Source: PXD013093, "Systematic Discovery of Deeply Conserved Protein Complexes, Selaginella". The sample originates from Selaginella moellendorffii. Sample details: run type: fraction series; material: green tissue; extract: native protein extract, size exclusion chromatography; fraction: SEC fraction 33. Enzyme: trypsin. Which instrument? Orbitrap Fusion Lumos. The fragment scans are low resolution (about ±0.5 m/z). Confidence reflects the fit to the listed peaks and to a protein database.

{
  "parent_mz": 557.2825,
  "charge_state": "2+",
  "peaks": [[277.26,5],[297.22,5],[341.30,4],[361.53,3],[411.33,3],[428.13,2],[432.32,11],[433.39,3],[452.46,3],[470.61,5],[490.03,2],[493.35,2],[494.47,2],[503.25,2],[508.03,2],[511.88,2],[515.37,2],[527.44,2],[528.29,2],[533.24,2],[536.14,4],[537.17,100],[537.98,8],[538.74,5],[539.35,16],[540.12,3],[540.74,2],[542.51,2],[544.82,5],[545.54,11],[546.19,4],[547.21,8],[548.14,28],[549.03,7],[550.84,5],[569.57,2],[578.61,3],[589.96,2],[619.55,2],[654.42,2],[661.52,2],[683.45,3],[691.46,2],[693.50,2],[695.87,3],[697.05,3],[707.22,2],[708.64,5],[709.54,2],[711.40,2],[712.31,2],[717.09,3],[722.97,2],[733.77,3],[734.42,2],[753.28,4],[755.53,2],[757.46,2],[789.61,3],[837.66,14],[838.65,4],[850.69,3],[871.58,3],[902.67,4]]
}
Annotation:
  432.32 y4
  545.54 y5
  708.64 y6
  837.66 y7
  277.26 b2
  548.14 precursor-H2O++
  433.39 y4 iso1
  709.54 y6 iso1
  838.65 y7 iso1
Match: FEEYLASVR, 99%
Molecular formula: C51H76N12O16; Calculated monoisotopic mass: 1112.5502 Da; Intensity explained: 23%; Precursor neutral mass: 1112.550 Da